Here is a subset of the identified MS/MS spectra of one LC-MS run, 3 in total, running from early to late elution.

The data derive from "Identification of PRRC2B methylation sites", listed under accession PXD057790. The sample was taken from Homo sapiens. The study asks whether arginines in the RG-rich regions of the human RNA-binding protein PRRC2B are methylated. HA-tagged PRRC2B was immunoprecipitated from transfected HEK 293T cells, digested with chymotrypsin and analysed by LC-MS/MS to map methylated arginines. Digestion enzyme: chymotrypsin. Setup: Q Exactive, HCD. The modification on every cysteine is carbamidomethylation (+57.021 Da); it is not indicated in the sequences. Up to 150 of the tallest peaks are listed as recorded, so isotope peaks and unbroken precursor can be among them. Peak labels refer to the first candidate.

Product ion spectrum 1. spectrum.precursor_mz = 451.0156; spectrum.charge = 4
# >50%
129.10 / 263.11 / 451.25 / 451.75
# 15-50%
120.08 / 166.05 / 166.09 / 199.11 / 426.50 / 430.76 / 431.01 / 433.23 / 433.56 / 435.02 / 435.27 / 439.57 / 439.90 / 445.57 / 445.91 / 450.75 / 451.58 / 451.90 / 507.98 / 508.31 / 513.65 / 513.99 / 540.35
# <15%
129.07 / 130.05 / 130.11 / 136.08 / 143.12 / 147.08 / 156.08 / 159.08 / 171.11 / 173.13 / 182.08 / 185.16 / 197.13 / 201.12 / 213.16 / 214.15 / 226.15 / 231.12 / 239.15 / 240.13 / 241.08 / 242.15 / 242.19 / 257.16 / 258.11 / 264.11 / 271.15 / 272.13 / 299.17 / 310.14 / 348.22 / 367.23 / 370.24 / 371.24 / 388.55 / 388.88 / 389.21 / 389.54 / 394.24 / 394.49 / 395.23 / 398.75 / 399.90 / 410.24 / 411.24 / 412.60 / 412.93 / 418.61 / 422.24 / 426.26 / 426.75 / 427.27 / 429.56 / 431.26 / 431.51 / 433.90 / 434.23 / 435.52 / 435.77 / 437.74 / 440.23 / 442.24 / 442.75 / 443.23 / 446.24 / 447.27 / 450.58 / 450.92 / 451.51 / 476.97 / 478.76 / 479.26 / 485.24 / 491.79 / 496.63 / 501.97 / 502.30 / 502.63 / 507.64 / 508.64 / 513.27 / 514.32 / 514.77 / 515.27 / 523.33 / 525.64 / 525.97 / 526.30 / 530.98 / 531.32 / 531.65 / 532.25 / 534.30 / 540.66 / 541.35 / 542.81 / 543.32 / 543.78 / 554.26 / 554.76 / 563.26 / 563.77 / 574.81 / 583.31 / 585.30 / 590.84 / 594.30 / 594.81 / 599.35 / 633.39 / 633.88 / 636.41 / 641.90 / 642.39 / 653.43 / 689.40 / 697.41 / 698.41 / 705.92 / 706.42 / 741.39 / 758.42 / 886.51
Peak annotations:
ion	m/z
y2+	263.11
y2-CH4SO+	199.11
y1+	166.05
b2-H2O++	120.08
b14+++	513.65
p-CH4SO++++ 13C	435.27
b5+	540.35
b14+++ 13C	513.99
p-CH4SO++++	435.02
b2-NH3+	240.13
b5-NH3+	523.33
b4-NH3+	410.24
b4+	427.27
NKK internal	371.24
b6+	653.43
y2+ 13C	264.11
y10-CH4SO++ 13C	543.32
b14+++ 13C2	514.32
y10-CH4SO++	542.81
p-CH4SO++++ 13C3	435.77
b5+ 13C	541.35
b3+	370.24
y5-CH4SO+	485.24
b2+	257.16
p-CH4SO++++ 13C2	435.52
b4-NH3+ 13C	411.24
b6-NH3+	636.41
y10++	574.81
QIG internal	299.17
b2-H2O+	239.15
Possible identities: {"KQIGIIKTNKKTGQPM[Oxidation]": "good, 90%"}
Bonds covered: 7 of 15 | Source protein: RNA-binding protein FUS (FUS, P35637) | Location: 306-321 | Organism: Homo sapiens

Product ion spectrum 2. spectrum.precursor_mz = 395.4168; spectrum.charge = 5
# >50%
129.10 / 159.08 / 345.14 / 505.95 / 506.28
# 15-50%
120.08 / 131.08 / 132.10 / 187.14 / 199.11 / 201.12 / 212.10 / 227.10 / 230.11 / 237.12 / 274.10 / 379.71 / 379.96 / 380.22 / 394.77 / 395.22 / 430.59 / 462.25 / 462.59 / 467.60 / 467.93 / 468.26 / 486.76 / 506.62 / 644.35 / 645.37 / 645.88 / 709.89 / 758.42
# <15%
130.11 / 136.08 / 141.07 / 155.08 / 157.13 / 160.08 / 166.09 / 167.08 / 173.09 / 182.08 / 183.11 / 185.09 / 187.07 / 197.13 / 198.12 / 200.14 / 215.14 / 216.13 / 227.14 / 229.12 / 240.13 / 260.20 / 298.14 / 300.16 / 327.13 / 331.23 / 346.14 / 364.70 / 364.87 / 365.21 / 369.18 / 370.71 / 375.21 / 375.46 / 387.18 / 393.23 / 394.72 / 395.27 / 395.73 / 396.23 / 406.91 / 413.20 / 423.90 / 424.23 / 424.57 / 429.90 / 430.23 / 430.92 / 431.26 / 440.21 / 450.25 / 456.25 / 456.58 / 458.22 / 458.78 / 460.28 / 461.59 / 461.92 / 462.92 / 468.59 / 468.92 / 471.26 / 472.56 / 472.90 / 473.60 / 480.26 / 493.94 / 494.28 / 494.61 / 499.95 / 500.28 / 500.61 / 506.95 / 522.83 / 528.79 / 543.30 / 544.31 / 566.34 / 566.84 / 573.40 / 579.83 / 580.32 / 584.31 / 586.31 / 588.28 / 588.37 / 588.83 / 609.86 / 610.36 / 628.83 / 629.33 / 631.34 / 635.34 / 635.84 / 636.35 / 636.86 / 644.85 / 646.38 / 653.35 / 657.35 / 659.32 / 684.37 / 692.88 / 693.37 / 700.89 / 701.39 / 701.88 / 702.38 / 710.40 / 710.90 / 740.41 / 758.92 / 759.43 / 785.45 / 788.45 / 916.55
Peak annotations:
ion	m/z
y14+++	505.95
b2+	159.08
y14+++ 13C	506.28
b4+	345.14
a2+	131.08
SAD internal	274.10
y14+++ 13C2	506.62
y12++	645.37
b3+	230.11
PE-CO internal	199.11
y1+	132.10
b3-H2O+	212.10
PE internal	227.10
DL-CO internal	201.12
y13++	709.89
y12++ 13C	645.88
y14++	758.42
y12+++	430.59
y13++ 13C	710.40
y11++	609.86
SK internal	216.13
a5+	430.23
y14++ 13C	758.92
b5+	458.22
b5-H2O+	440.21
y13-H2O++	700.89
b4+ 13C	346.14
y12+++ 13C	430.92
y2+	260.20
y11++ 13C	610.36
y7+	788.45
KA internal	200.14
b2-H2O+	141.07
y14++ 13C2	759.43
PEA internal	298.14
y3+	331.23
b4-H2O+	327.13
y14+++ 13C3	506.95
y12++ 13C2	646.38
y13++ 13C2	710.90
y13+++	473.60
y10++	566.34
AD internal	187.07
y13-H2O++ 13C	701.39
y12+++ 13C2	431.26
y8++	458.78
y11+++	406.91
y8+	916.55
b13++	628.83
y5+	588.37
DL internal	229.12
y4+	460.28
y12-NH3++	636.86
y9++	522.83
b12-H2O++	584.31
SK-H2O internal	198.12
b2+ 13C	160.08
ADL internal	300.16
b13++ 13C	629.33
y10++ 13C	566.84
Possible identities: {"ASADLPEASSKKAEKEAKL": "firm, 99%"}
Bonds covered: 17 of 18 | Source protein: Protein PRRC2B (PRRC2B, Q5JSZ5) | Location: 1499-1517 | Organism: Homo sapiens

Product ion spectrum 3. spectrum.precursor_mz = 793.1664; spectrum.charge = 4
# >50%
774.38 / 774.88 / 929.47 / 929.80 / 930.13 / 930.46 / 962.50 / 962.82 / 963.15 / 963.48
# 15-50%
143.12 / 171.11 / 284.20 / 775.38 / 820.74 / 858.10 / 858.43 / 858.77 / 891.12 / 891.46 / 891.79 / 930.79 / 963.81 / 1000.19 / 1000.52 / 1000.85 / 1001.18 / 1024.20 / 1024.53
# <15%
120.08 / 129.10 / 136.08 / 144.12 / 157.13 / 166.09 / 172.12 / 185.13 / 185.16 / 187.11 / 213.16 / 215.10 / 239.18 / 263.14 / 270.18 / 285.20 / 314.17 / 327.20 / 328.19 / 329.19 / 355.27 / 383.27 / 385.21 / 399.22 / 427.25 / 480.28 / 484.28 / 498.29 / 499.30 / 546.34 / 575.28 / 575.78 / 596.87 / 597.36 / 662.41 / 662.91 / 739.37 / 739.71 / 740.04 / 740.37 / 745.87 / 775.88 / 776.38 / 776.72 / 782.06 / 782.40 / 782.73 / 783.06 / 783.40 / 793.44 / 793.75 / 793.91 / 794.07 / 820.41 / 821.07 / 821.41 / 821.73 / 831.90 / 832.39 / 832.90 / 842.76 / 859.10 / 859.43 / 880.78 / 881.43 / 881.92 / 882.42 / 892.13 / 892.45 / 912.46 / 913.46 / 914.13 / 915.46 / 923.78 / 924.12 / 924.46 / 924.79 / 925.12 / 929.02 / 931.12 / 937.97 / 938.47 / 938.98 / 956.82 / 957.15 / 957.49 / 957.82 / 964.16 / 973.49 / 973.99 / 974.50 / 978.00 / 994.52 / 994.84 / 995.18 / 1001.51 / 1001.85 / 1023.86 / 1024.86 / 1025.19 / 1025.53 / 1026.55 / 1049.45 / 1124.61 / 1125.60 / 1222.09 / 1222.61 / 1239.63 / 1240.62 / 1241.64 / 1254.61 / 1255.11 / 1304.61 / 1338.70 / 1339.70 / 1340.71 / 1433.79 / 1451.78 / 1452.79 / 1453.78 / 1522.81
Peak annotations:
ion	m/z
y25+++ 13C	962.82
y24+++ 13C	929.80
y24+++ 13C2	930.13
y25+++ 13C2	963.15
y24+++	929.47
y25+++ 13C3	963.48
y25+++	962.50
y24+++ 13C3	930.46
y13++	774.38
y13++ 13C	774.88
y26+++ 13C	1000.52
y26+++ 13C2	1000.85
b2+	171.11
y23+++ 13C	891.46
y22+++ 13C	858.43
y26+++ 13C3	1001.18
b3+	284.20
y13++ 13C2	775.38
y23+++ 13C2	891.79
y26+++	1000.19
y23+++	891.12
y22+++ 13C2	858.77
y27+++ 13C2	1024.53
y22+++	858.10
y21+++ 13C	820.74
y27+++ 13C	1024.20
a2+	143.12
y23+++ 13C3	892.13
y22+++ 13C3	859.10
IV-CO internal	185.16
y27+++	1023.86
y20+++ 13C	782.40
y27+++ 13C3	1024.86
y20+++	782.06
y21+++ 13C2	821.07
y20+++ 13C2	782.73
y21+++	820.41
y13++ 13C3	775.88
IVD internal	328.19
y2+	263.14
y21+++ 13C3	821.41
IV internal	213.16
b5+	498.29
y20+++ 13C3	783.06
a4+	355.27
b3+ 13C	285.20
y15++ 13C	881.92
b4+	383.27
AI-CO internal	157.13
AI internal	185.13
y15++	881.43
b6+	597.36
y14++ 13C	832.39
b2+ 13C	172.12
y14++	831.90
y15++ 13C2	882.42
y16++ 13C	938.47
LVDG internal	385.21
y17++ 13C	973.99
VD internal	215.10
b5+ 13C	499.30
y17++	973.49
VDV internal	314.17
y16++	937.97
AIVD internal	399.22
imm. F	120.08
y19+++ 13C2	740.04
IVDV internal	427.25
y19+++	739.37
b5-H2O+	480.28
y1+	166.09
y14++ 13C2	832.90
y16++ 13C2	938.98
y19+++ 13C3	740.37
IVD internal 13C	329.19
y17++ 13C2	974.50
y19+++ 13C	739.71
VD-CO internal	187.11
a2+ 13C	144.12
y12++	745.87
Possible identities: {"VAIVDVIDQNRALVDGPCTQVRRQAMPF selected as M+1": "firm, 99%"}
Bonds covered: 17 of 27 | Source protein: Large ribosomal subunit protein eL14 (RPL14, P50914) | Location: 25-52 | Organism: Homo sapiens